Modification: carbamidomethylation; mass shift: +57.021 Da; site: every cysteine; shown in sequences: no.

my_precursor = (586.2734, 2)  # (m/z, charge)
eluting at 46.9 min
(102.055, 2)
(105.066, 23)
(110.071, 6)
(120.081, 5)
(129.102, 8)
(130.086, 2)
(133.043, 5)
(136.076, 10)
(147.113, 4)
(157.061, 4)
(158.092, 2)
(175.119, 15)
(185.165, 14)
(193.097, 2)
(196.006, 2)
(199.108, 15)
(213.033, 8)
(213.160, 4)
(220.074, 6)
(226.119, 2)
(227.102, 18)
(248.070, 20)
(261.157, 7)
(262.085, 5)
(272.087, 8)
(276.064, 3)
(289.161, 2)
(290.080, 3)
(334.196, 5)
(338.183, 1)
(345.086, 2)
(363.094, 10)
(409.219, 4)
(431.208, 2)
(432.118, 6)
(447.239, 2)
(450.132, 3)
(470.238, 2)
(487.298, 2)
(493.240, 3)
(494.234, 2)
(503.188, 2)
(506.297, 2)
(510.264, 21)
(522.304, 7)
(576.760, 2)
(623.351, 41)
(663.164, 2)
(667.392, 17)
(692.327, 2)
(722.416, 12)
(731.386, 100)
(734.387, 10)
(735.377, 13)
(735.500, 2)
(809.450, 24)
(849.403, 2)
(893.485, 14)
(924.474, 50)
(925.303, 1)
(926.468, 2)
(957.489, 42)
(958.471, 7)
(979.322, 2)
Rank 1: SCDSVITAYR
Certainty: very high, 99%
Mods: only the fixed ones | Calculated monoisotopic mass: 1170.5339 Da | Precursor mass error: -1.4 ppm | Protein: Pyruvate dehydrogenase E1 component subunit alpha (Pdha2, Q9W4H4) | Residues: 112-121 | Protein's organism: Drosophila melanogaster | Order not shown by the fragments: S1-C2
Identified fragments:
m/z 133.043: immonium C(cam)
m/z 136.076: immonium Y
m/z 158.092: y1-NH3
m/z 175.119: y1
m/z 220.074: a2
m/z 248.070: b2
m/z 338.183: y2
m/z 345.086: b3-H2O
m/z 363.094: b3
m/z 409.219: y3
m/z 432.118: b4-H2O
m/z 450.132: b4
m/z 493.240: y4-NH3
m/z 510.264: y4
m/z 623.351: y5
m/z 722.416: y6
m/z 809.450: y7
m/z 924.474: y8

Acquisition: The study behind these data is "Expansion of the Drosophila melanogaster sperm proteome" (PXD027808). The sample was prepared from Drosophila melanogaster. Conditions of this sample: strain: w1118; material: sperm from seminal vesicles; time: 7 days old; medium: cornmeal medium. Enzyme: trypsin. Data were collected on Q Exactive.